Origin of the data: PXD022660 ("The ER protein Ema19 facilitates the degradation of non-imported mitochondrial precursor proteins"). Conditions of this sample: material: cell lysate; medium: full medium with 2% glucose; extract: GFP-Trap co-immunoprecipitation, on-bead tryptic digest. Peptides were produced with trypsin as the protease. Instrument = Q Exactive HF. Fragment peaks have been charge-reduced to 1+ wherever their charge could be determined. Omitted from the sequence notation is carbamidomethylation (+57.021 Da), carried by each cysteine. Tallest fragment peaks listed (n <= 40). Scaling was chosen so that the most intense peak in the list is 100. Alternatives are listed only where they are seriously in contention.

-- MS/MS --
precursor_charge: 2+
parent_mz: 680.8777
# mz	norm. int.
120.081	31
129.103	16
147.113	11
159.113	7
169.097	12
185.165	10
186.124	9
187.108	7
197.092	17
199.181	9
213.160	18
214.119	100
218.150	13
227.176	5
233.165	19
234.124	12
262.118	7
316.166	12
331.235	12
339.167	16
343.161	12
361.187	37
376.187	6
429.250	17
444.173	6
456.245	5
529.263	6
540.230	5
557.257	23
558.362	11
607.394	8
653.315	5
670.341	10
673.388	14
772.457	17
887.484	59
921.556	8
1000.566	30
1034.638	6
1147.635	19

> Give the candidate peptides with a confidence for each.
VNFIDVDNLIAK
P(correct): 0.99
Other candidates: -

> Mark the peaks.
m/z 214.119: b2
m/z 887.484: y8
m/z 361.187: b3
m/z 120.081: imm(F)
m/z 1000.566: y9
m/z 1147.635: y10
m/z 197.092: b2-NH3
m/z 772.457: y7
m/z 129.103: y1-H2O
m/z 673.388: y6
m/z 218.150: y2
m/z 234.124: internal NF-CO
m/z 331.235: y3
m/z 343.161: internal DNL
m/z 558.362: y5
m/z 147.113: y1
m/z 199.181: internal LI-CO
m/z 186.124: a2
m/z 262.118: internal NF
m/z 444.173: internal DVDN
m/z 376.187: internal FID
m/z 227.176: internal LI
m/z 456.245: internal DNLI

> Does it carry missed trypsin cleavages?
The peptide contains none.

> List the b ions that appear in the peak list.
b2 and b3.

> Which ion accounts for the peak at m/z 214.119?
The peak at m/z 214.119 is b2: the first 2 residues (VN), charge 1+.